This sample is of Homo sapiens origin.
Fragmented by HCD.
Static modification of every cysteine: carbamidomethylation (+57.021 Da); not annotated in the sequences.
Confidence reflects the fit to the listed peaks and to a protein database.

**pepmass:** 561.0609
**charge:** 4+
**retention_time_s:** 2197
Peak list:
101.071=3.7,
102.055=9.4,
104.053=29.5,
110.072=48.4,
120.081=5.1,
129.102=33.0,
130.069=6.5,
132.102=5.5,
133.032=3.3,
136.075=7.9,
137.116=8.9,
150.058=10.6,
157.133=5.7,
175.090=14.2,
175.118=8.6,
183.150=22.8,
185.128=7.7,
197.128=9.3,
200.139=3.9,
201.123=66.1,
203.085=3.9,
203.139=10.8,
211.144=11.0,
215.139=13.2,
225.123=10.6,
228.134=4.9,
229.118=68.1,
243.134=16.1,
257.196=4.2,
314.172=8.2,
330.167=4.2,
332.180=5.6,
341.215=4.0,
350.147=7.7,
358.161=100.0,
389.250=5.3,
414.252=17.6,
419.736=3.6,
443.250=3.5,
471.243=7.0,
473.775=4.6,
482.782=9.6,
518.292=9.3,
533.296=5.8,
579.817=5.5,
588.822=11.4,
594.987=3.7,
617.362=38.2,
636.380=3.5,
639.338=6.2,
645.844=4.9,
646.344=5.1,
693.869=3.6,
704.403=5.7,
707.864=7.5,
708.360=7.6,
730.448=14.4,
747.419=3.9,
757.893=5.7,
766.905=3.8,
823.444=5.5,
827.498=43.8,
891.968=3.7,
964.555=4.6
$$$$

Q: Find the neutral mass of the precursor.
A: It is 2240.214 Da, since (m/z − 1.00728) × 4 gives that value.

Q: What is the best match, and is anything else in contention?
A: MAKKHLEINPDHPIVETLR
Assignment confidence: confident
Competing matches: none in contention

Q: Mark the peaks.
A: 175.12: y1, 389.25: y3, 518.29: y4, 617.36: y5, 730.45: y6, 827.50: y7, 414.25: y7^2, 964.56: y8, 482.78: y8^2, 588.82: y10^2, 645.84: y11^2, 766.91: y13^2, 823.44: y14^2, 891.97: y15^2, 594.99: y15^3, 203.09: b2, 419.74: b7^2, 533.30: b9^2, 639.34: b11^2, 707.86: b12^2, 473.78: y8-H2O^2, 579.82: y10-H2O^2, 693.87: y12-NH3^2, 757.89: y13-H2O^2, 175.09: a2, 330.17: VET internal, 350.15: PDH internal, 443.25: IVET internal, 102.06: immonium E, 104.05: immonium M, 110.07: immonium H, 646.34: y11^2 iso1, 708.36: b12^2 iso1

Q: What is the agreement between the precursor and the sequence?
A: The error is +2.0 ppm, given a calculated m/z of 561.0598.